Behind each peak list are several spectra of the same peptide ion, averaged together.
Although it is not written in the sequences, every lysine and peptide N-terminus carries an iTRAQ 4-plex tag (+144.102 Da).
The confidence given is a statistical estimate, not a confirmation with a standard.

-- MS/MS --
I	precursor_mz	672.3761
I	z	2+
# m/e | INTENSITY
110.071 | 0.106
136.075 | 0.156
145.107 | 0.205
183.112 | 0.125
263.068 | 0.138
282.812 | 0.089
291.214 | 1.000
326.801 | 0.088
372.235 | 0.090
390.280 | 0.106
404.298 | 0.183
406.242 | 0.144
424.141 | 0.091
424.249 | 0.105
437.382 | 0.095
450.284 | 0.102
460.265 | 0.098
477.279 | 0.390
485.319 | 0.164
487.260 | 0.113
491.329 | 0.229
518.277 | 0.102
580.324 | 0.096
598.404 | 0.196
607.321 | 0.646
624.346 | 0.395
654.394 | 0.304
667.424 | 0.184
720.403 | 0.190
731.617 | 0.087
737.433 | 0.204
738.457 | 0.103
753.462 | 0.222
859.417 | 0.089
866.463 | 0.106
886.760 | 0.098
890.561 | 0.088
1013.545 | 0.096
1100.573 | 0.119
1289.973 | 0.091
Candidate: VSFELFADK (0.99)
Intensity explained: 50%
Backbone bonds with an ion: 7 of 8
What each peak is: 291.21 y1; 406.24 y2; 477.28 y3; 624.35 y4; 737.43 y5; 1013.55 y7; 1100.57 y8; 607.32 b4; 720.40 b5; 460.27 b3-H2O; 450.28 a3; 145.11 tag ion

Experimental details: The sample originates from Plasmodium falciparum. Fragmentation type: HCD.